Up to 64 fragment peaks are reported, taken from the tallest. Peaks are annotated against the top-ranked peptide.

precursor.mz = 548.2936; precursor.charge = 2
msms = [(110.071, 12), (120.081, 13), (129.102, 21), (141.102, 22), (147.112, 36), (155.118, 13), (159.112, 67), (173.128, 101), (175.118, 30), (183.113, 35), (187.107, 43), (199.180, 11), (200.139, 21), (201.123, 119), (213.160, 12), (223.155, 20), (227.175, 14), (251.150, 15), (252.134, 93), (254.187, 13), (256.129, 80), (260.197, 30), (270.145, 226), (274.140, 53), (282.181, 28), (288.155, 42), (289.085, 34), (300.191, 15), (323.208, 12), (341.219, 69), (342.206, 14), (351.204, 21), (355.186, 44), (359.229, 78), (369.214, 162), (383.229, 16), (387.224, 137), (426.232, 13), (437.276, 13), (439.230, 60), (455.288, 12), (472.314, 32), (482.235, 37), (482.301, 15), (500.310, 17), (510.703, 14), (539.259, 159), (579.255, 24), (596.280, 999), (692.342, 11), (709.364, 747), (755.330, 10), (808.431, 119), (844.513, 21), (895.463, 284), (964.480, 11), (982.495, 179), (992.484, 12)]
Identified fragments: y1 +R at 175.118 | y4 +GSY at 482.235 | y5 +G at 539.259 | y6 +G at 596.280 | y7 +L at 709.364 | y7++ at 355.186 | y8 +V at 808.431 | y9 +S at 895.463 | y10 +S at 982.495 | b2 +IS at 201.123 | b3 +S at 288.155 | b4 +V at 387.224 | b5 +L at 500.310 | y6-NH3 at 579.255 | y7-NH3 at 692.342 | y9-H2O++ at 439.230 | y10-H2O at 964.480 | b2-H2O at 183.113 | b3-H2O at 270.145 | b4-H2O at 369.214 | b5-H2O at 482.301 | a2 at 173.128 | a4 at 359.229 | a5 at 472.314 | int SV-CO at 159.112 | int SV at 187.107 | int VL at 213.160 | int SSV-H2O at 256.129 | int SSV at 274.140 | int SVL-H2O at 282.181 | int SVL at 300.191
Best hit: ISSVLGGGSYR [almost certain]
Mods: none; Intensity explained: 87%; Bonds covered: 8 of 10; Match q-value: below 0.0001; Source protein: Keratin, type I cytoskeletal 17 (LOC100737113, A0A8D1QFZ6); Neutral mass: 1094.573 Da; Order not shown by the fragments: G8-Y10

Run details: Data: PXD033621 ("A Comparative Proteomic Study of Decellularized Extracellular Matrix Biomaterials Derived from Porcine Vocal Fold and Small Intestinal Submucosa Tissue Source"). The sample originates from Sus scrofa. Recorded for this sample: material: vocal fold; treatment: native (not decellularized). The protein sample was treated with trypsin for digestion. Acquired on Orbitrap Fusion.